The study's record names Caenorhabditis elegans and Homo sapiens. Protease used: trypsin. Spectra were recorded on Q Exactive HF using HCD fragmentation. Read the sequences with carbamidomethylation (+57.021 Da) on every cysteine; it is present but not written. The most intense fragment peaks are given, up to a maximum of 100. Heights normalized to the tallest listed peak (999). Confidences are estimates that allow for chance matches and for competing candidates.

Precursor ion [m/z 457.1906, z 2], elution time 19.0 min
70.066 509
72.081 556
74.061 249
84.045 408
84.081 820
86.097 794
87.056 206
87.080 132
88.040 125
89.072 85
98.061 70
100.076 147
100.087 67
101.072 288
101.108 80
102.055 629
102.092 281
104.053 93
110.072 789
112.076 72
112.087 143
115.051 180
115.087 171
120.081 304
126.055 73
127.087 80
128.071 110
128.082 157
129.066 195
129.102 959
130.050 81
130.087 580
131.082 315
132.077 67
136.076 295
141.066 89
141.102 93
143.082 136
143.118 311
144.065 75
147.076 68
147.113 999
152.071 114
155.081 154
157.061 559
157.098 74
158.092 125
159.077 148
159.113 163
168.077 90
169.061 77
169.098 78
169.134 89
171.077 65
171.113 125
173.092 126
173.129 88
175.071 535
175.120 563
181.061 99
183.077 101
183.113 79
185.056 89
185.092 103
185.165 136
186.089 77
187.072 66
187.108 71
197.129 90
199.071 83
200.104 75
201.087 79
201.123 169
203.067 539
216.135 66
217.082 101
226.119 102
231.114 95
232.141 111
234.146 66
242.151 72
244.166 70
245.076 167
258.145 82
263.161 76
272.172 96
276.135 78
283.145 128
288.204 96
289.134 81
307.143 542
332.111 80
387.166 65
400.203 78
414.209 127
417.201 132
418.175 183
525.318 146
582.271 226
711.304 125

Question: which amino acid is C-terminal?
It is lysine (K).

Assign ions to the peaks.
147.113,y1 +K
307.143,y2 +C
582.271,y4 +FQ
203.067,b2 +SD
332.111,b3 +E
129.102,y1-H2O
130.087,y1-NH3
289.134,y2-H2O
418.175,y3-NH3
185.056,b2-H2O
175.071,a2
84.045,imm. E-H2O
84.081,imm. K-NH3
88.040,imm. D
101.072,imm. Q
101.108,imm. K
102.055,imm. E
120.081,imm. F

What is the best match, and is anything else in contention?
SDEFQCK 90%

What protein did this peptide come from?
EGF-like domain-containing protein (gldi-2, Q7JP80, Caenorhabditis elegans), residues 112 to 118.

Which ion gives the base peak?
m/z: 147.113 | Ion: y1 | Description: the last residue (K), charge 1+

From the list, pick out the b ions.
b2 and b3.